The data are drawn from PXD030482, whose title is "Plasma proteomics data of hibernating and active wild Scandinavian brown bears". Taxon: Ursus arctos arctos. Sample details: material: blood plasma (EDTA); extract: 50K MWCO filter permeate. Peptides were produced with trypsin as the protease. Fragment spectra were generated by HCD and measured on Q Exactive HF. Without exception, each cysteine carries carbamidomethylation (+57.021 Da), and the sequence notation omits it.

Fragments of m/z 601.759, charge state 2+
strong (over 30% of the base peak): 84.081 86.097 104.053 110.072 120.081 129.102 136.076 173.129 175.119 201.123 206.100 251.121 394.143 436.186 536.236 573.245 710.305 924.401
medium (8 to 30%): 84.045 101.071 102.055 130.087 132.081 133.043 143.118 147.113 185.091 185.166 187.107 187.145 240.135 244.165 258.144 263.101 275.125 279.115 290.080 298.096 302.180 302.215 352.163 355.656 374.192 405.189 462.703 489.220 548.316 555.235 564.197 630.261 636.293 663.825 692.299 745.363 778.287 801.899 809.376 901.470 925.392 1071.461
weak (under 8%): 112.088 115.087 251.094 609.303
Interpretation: MFDVHHCEK (99%)
Modifications: only the fixed ones | Molecular formula: C51H75N15O15S2 | Calculated mass: 1201.5008 Da | Cleavages seen: 7 of 8 | Neutral mass: 1201.503 Da | Termini: one end was not made by the enzyme | Residues the ladder does not order: C7-E8
What each peak is: 251.12 a2, 129.10 y1-H2O, 104.05 imm. M, 573.25 y4, 84.08 imm. K-NH3, 394.14 b3, 710.31 y5, 110.07 imm. H, 120.08 imm. F, 924.40 y7, 436.19 y3, 536.24 y8²⁺, 147.11 y1, 84.05 imm. E-H2O, 130.09 y1-NH3, 809.38 y6, 1071.46 y8, 258.14 y2-H2O, 102.06 imm. E, 275.13 int(HH), 298.10 int(HC), 405.19 y6²⁺, 355.66 y5²⁺, 462.70 y7²⁺, 133.04 imm. C(cam), 279.12 b2, 489.22 int(DVHH), 352.16 int(DVH), 263.10 int(FD), 374.19 int(VHH), 564.20 int(HHCE), 290.08 int(CE), 555.24 y4-H2O, 692.30 y5-H2O